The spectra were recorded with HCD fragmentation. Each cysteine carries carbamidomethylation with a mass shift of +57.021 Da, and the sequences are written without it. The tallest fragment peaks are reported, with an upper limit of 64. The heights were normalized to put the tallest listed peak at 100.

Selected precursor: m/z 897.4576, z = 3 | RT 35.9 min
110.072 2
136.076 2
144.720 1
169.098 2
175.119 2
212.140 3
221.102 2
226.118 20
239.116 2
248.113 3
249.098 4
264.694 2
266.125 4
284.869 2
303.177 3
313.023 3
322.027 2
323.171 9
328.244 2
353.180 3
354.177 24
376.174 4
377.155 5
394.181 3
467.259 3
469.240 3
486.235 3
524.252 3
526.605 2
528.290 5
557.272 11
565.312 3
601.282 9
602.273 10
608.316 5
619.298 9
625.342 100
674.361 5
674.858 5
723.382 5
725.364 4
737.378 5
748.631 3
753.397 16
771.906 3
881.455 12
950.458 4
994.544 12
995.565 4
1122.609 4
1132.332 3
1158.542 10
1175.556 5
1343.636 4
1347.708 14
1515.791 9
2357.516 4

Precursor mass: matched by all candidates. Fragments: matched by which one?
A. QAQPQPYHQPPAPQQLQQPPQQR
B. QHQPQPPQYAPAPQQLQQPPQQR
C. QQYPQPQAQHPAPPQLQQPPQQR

B; QHQPQPPQYAPAPQQLQQPPQQR. Counting the matched b and y ions gives 14 for A, 16 for B and 8 for C.

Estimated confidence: 99%
Fragment ions: 625.342 (y(5)+); 354.177 (internal QPQ); 226.118 (internal QP); 753.397 (y(6)+); 1347.708 (y(11)+); 881.455 (y(7)+); 994.544 (y(8)+); 557.272 (internal PPQYA); 602.273 (b(5)-NH3+); 1158.542 (b(10)-NH3+); 323.171 (internal PQP); 1515.791 (y(13)+); 601.282 (b(5)-H2O+); 619.298 (b(5)+); 528.290 (y(4)+); 1175.556 (b(10)+); 377.155 (b(3)-NH3+); 674.858 (y(11)++ isotope); 674.361 (y(11)++); 723.382 (internal PQQLQQ); 608.316 (y(5)-NH3+); 266.125 (b(2)+); 1343.636 (b(12)+); 376.174 (b(3)-H2O+); 249.098 (b(2)-NH3+); 1122.609 (y(9)+); 248.113 (b(2)-H2O+); 303.177 (y(2)+); 467.259 (internal PQQL); 486.235 (internal PPQY); 394.181 (b(3)+); 169.098 (internal AP); 136.076 (Y immonium); 110.072 (H immonium); 175.119 (y(1)+)